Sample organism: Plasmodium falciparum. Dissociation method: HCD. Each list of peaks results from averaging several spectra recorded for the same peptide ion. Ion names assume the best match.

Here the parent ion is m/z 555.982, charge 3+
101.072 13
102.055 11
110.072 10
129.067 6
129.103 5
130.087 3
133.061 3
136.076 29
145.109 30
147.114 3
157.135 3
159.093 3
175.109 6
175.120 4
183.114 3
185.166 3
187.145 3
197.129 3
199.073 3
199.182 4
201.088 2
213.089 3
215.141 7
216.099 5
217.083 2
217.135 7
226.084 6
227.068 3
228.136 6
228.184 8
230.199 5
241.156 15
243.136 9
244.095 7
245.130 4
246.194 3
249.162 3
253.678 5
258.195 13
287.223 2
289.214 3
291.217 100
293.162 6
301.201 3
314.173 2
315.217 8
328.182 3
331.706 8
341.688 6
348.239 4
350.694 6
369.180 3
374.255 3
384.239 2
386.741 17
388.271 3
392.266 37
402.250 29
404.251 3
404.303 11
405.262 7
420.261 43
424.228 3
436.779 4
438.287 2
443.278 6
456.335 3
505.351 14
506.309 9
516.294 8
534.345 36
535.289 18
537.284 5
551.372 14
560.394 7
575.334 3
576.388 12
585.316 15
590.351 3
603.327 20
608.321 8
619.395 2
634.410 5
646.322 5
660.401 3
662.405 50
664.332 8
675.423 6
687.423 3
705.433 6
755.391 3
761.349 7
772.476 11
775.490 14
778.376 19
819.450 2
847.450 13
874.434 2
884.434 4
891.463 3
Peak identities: 291.22 (y(1) +K(itraq4)) | 420.26 (y(2) +E) | 535.29 (y(3) +D) | 664.33 (y(4) +E) | 778.38 (y(5) +N) | 891.46 (y(6) +L) | 258.20 (b(1) +(itraq4)-I) | 534.35 (b(3) +YI) | 662.41 (b(4) +Q) | 775.49 (b(5) +L) | 402.25 (y(2)-H2O) | 646.32 (y(4)-H2O) | 761.35 (y(5)-NH3) | 874.43 (y(6)-NH3) | 230.20 (a(1)) | 634.41 (a(4)) | 216.10 (NE-CO internal) | 226.08 (NE-H2O internal) | 228.14 (LN internal) | 244.10 (NE internal) | 101.07 (immonium Q) | 102.06 (immonium E) | 136.08 (immonium Y) | 145.11 (cleaved tag)
ID: (itraq4)-IYIQLLNEDEK(itraq4) (almost certain)
Modified residues: an iTRAQ 4-plex tag on the N-terminus and an iTRAQ 4-plex tag on K11
Formula: C70[13C]6H124N16[15N]2O23
Calculated mass: 1664.9229 Da
Share of listed intensity explained: 50%
Cleavages seen: 9 of 10
Order not fixed by the main ion series: Y2-I3